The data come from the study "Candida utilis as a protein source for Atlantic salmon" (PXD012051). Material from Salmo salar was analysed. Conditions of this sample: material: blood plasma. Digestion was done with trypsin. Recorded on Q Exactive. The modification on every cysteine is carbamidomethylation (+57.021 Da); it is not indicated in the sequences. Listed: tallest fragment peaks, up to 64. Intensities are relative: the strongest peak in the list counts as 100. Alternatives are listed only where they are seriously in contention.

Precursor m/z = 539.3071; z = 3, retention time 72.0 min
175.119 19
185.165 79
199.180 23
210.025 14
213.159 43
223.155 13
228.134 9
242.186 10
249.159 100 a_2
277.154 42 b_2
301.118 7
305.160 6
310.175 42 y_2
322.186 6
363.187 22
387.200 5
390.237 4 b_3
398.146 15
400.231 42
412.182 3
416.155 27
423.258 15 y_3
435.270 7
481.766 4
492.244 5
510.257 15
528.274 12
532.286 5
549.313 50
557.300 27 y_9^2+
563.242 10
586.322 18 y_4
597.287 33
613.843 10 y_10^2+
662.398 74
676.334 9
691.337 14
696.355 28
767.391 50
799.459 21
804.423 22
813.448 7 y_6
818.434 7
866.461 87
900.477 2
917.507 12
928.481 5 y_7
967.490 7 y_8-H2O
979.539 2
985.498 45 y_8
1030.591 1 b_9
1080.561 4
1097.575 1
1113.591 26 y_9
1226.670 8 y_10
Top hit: IYIIKGDQVYIYK
How sure: firm
Modifications: none
Theoretical neutral mass: 1614.9021 Da
Mass error: -1.6 ppm
Intensity explained: 30%
Bonds covered: 9 of 12
Source protein: Hemopexin (hpxb, A0A1S3MVQ2)
Taxon: Salmo salar
Measured neutral mass: 1614.899 Da
Probably mixed in: VIVAVSFSEK/2 at m/z 539.81, with 213.159 b_2; 363.187 y_3; 510.257 y_4; 597.287 y_5; 696.355 y_6; 767.391 y_7; 866.461 y_8; 979.539 y_9